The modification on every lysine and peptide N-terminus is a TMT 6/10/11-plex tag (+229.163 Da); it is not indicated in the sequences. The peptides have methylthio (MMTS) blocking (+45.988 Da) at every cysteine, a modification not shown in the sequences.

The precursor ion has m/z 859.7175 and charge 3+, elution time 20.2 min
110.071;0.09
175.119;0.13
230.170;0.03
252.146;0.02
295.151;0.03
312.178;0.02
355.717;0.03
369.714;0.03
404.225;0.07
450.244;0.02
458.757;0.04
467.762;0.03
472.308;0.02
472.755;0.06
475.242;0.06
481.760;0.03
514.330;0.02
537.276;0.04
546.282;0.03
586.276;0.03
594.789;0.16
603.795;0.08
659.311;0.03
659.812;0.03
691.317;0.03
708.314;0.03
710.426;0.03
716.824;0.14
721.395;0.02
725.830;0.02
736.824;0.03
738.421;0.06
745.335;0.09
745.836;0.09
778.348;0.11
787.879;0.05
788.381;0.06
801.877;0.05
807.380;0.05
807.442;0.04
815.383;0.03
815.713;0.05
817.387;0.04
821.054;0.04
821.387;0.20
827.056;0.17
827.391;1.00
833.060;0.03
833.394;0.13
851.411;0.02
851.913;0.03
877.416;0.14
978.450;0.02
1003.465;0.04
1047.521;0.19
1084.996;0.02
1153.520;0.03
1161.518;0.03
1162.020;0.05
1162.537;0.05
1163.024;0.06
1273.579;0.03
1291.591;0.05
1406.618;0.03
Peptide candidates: {"QRSHS[+79.9663]HEDEDGIVSSEYHR": "99%"}
Mods: phosphorylation on S5; Formula: C100[13C]4H159N33[15N]O41P; Monoisotopic mass: 2576.1244 Da; Mass error: +2.4 ppm; Explained intensity: 48%; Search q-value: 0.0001; Protein's organism: Mus musculus
Explained peaks:
| m/z | ion |
|---|---|
| 110.07 | imm(H) |
| 175.12 | y(1) |
| 230.17 | whole tag |
| 295.15 | y(2)-NH3 |
| 312.18 | y(2) |
| 369.71 | b(4)^2 |
| 404.23 | b(5)-H3PO4^2 |
| 472.76 | b(6)-H3PO4^2 |
| 475.24 | y(3) |
| 514.33 | b(2) |
| 537.28 | b(7)-H3PO4^2 |
| 586.28 | y(4)-H2O |
| 594.79 | b(8)-H3PO4^2 |
| 659.31 | b(9)-H3PO4^2 |
| 659.81 | b(9)-H3PO4^2 M+1 |
| 691.32 | y(5) |
| 710.43 | a(4) |
| 716.82 | b(10)-H3PO4^2 |
| 721.40 | b(4)-NH3 |
| 738.42 | b(4) |
| 745.34 | b(11)-H3PO4^2 |
| 745.84 | b(11)-H3PO4^2 M+1 |
| 778.35 | y(6) |
| 801.88 | b(12)-H3PO4^2 |
| 807.44 | b(5)-H3PO4 |
| 827.06 | prec-H3PO4^3 |
| 851.41 | b(13)-H3PO4^2 |
| 851.91 | b(13)-H3PO4^2 M+1 |
| 877.42 | y(7) |
| 1047.52 | y(9) |
| 1153.52 | b(7)-H2O |
| 1273.58 | y(11)-H2O |
| 1291.59 | y(11) |
| 1406.62 | y(12) |

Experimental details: Origin (species): Mus musculus. Tissue proteins extracted, trypsin digested, TMT 10-plex labeled and pooled; acetyl-lysine immunoaffinity enrichment, then TiO2 phosphopeptide enrichment of flow-through; 2D nanoLC-MS/MS on Dionex UltiMate 3000 with Orbitrap Fusion Lumos, MS2 quantification. Conditions of this sample: strain: C57BL/6J; material: quadriceps muscle; extract: TiO2 phosphopeptide enrichment (acetyl-lysine flow-through); sex: male; mixed groups: young, aged, aged + Corylin, pooled reference. Proteolytic enzyme: trypsin. The instrument in this experiment was Orbitrap Fusion Lumos.